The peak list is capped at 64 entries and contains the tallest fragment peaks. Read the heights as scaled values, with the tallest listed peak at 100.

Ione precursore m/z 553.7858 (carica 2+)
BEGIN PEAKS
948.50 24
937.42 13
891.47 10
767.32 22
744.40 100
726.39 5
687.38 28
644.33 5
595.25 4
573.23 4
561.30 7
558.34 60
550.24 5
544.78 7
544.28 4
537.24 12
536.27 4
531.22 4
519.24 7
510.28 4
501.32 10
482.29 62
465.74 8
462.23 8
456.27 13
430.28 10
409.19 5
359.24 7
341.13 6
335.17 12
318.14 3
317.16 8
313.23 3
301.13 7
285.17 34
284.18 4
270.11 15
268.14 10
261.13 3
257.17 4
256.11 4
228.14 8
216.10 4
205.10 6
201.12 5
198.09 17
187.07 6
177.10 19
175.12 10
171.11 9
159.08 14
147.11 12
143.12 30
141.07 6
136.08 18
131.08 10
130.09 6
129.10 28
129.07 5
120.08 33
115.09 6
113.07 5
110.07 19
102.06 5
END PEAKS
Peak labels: {"102.06": "Imm-E", "120.08": "Imm-F", "129.07": "internal GA", "131.08": "a2", "141.07": "b2-18", "159.08": "b2", "175.12": "y1", "177.10": "internal GF-28", "187.07": "internal GE", "198.09": "b3-18", "205.10": "internal GF", "216.10": "b3", "359.24": "y3", "430.28": "y4", "465.74": "y10-18(2+)", "501.32": "y5", "531.22": "b6-18", "544.78": "p-18(2+)", "558.34": "y6", "687.38": "y7", "726.39": "y8-18", "744.40": "y8", "891.47": "y9", "948.50": "y10"}
Likeliest peptide: GTGFGEGAAALR
Certainty: confident, 99%
Not ruled out: none close
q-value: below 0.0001

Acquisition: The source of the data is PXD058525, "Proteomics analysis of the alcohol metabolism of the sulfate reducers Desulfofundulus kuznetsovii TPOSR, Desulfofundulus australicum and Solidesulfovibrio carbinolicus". Recorded for this sample: material: cells; genotype: wild type; treatment: electron donor: methanol; dose: 20 mM; medium: sulfate basal medium with cobalt and vitamin B12; time: mid-exponential phase. The enzyme used for digestion was trypsin. Acquisition: HCD on Orbitrap Exploris 480.